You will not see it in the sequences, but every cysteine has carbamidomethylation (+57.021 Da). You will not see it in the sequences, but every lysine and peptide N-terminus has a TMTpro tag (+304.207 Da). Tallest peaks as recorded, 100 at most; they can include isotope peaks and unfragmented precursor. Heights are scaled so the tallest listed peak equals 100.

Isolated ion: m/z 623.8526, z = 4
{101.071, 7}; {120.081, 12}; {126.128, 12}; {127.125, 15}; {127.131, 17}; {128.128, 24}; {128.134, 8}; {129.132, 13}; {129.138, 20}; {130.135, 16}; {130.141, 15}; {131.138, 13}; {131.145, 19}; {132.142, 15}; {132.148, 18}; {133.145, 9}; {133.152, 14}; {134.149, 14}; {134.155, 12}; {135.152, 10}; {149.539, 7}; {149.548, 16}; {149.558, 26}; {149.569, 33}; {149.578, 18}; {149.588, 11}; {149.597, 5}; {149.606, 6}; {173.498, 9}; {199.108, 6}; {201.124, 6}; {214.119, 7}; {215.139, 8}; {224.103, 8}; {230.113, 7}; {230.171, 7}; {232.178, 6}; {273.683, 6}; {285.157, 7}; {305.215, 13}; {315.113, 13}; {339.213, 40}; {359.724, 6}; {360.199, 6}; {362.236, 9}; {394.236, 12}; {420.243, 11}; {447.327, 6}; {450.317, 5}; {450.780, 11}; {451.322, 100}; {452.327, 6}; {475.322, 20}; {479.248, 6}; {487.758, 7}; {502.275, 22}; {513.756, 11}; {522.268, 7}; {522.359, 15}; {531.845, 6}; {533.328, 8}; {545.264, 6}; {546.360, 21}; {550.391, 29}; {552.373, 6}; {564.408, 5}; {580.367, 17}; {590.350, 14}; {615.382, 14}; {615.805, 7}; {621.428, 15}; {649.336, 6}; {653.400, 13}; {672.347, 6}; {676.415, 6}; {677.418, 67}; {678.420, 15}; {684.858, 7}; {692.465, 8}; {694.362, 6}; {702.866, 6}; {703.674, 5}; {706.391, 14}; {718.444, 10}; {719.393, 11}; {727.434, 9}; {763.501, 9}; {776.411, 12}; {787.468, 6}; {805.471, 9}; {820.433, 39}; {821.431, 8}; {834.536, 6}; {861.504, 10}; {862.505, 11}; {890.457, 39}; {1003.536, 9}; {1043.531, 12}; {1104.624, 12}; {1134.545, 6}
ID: GLACNPGCIITQLLPEK
How sure: 99%
Other possibilities: n/a
Monoisotopic mass: 2491.3788 Da
Precursor mass error: +1.0 ppm
Explained intensity: 50%
Backbone bonds with an ion: 9 of 16
From protein: Alpha-galactosidase A (Gla, P51569)
Organism: Mus musculus
Peak labels: {"101.071": "immonium Q", "126.128": "tag reporter", "127.125": "tag reporter", "127.131": "tag reporter", "128.128": "tag reporter", "128.134": "tag reporter", "129.132": "tag reporter", "129.138": "tag reporter", "130.135": "tag reporter", "130.141": "tag reporter", "131.138": "tag reporter", "131.145": "tag reporter", "132.142": "tag reporter", "132.148": "tag reporter", "133.145": "tag reporter", "133.152": "tag reporter", "134.149": "tag reporter", "134.155": "tag reporter", "135.152": "tag reporter", "305.215": "whole tag", "315.113": "internal PGC", "339.213": "y3^2+", "362.236": "b1", "447.327": "a2", "451.322": "y1", "452.327": "y1 M+1", "475.322": "b2", "546.360": "b3", "580.367": "y2", "677.418": "y3", "678.420": "y3 M+1", "706.391": "b4", "820.433": "b5", "821.431": "b5 M+1", "1134.545": "b8"}
Likely interfering peptide: DIGEGNLSTAAAAALAAAAVK [z=4] - b2 533.328, y2 550.391, b3 590.350, y3 621.428, y4 692.465, b4 719.393, y5 763.501, b5 776.411, y6 834.536, b6 890.457, b7 1003.536

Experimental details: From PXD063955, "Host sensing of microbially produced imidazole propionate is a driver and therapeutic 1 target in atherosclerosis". Species: Mus musculus. Cleavage enzyme: trypsin. These are HCD spectra acquired on Orbitrap Fusion.